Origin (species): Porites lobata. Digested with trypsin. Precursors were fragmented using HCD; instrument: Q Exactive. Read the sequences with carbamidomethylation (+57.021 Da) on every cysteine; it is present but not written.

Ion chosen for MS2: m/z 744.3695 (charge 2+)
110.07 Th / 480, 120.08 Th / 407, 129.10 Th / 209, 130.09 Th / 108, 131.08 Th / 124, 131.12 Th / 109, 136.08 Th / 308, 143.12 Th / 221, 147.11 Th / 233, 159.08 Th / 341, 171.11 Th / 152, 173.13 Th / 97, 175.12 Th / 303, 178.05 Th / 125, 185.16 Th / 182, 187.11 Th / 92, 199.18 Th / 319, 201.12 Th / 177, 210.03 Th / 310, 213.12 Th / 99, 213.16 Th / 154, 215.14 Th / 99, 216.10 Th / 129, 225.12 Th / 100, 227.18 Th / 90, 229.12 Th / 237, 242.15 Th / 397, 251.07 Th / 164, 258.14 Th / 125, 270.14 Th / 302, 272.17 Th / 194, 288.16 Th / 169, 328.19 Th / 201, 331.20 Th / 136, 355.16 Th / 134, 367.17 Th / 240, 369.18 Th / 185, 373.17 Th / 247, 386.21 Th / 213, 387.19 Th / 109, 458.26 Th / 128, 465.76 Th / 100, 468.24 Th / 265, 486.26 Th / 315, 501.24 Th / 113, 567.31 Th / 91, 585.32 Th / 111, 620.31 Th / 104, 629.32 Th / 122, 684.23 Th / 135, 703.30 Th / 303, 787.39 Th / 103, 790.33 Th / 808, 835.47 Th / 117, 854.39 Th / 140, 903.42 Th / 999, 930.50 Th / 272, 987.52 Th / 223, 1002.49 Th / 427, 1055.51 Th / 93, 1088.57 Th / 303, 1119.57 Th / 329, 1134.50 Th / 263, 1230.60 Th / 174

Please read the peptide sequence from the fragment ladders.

The 2+ precursor ion, m/z 744.3695, has neutral mass 1486.724 Da.

y series, reading in from the C-terminus, initial value water plus a proton (19.018):
y1 175.12: +156.10 = R
y2 272.17: +97.05 = P
y3 386.21: +114.04 = N
y4 501.24: +115.03 = D
y6 703.30: +202.06 = a gap that could be A + M, or D + S
y7 790.33: +87.03 = S
y8 903.42: +113.09 = L/I
y9 1002.49: +99.07 = V
y11 1230.60: +228.11 = a gap that could be D + L/I, or E + V, or M + P
Whole peptide (MH+) minus the last y ion: 257.13 = a gap that could be A + W, or E + K, or R + T

Start at 1.007 (a proton) and follow the b series from the N-terminus:
b2 159.08: +158.07 = a gap that could be A + S, or G + T
b3 258.14: +99.06 = V
b4 373.17: +115.03 = D
b5 486.26: +113.09 = L/I
b6 585.32: +99.06 = V

Reading, N- to C-terminus: [158.07]VDLVLS[202.06]DNPR (unresolved stretches are given as masses). Each L may be isoleucine.

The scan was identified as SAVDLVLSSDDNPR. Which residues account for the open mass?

SA weighs 158.069, for the gap of 158.07.
SD weighs 202.059, for the gap of 202.06.
The peptide's calculated mass is 1486.726 Da.

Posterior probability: 0.99
Peak labels: a2 at 131.08 | b2 at 159.08 | y1 at 175.12 | b3 at 258.14 | LSS-H2O internal at 270.14 | y2 at 272.17 | LSS internal at 288.16 | VDL internal at 328.19 | b4-H2O at 355.16 | b4 at 373.17 | y3 at 386.21 | a5 at 458.26 | b5-H2O at 468.24 | b5 at 486.26 | y4 at 501.24 | b6-H2O at 567.31 | b6 at 585.32 | y6 at 703.30 | y7 at 790.33 | y8 at 903.42 | y9 at 1002.49 | y11 at 1230.60